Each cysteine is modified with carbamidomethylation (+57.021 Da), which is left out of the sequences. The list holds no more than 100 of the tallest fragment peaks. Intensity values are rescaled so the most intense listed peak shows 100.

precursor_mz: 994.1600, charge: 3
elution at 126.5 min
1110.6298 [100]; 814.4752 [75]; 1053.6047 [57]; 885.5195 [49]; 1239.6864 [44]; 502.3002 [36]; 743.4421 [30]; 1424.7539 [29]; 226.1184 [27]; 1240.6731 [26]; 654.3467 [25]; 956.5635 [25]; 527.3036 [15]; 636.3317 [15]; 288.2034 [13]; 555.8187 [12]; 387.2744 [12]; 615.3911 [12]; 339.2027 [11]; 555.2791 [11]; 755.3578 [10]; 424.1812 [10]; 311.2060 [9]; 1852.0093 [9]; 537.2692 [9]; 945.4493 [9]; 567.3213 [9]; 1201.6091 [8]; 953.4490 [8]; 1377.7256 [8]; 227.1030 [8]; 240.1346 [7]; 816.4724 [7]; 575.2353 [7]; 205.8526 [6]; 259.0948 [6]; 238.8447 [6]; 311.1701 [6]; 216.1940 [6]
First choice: ESPGALVETSAGEEAQGQEGPAAAQLDVLR - probable
Mods: none
Molecular formula: C124H202N36O49
Theoretical neutral mass: 2979.4421 Da
Error: +5.4 ppm
Precursor neutral mass: 2979.458 Da
Peak identities: internal PGA at 226.1184 | internal PAA at 240.1346 | internal EE at 259.0948 | y2+ at 288.2034 | internal PAAA at 311.1701 | internal PGAL at 339.2027 | y3+ at 387.2744 | b5-H2O+ at 424.1812 | y4+ at 502.3002 | y10++ at 527.3036 | b6-H2O+ at 537.2692 | b6+ at 555.2791 | y11++ at 555.8187 | y5+ at 615.3911 | b7-H2O+ at 636.3317 | b7+ at 654.3467 | y6+ at 743.4421 | y7+ at 814.4752 | y8+ at 885.5195 | y9+ at 956.5635 | y10+ at 1053.6047 | y11+ at 1110.6298 | y12+ at 1239.6864 | y14+ at 1424.7539

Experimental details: Origin (species): Homo sapiens. Recorded for this sample: material: erythroid cells differentiated from umbilical cord blood; fraction: SCX fraction 4; method: label-free, Q Exactive. Peptides were generated by digestion with trypsin. The technique used to fragment the peptides was HCD.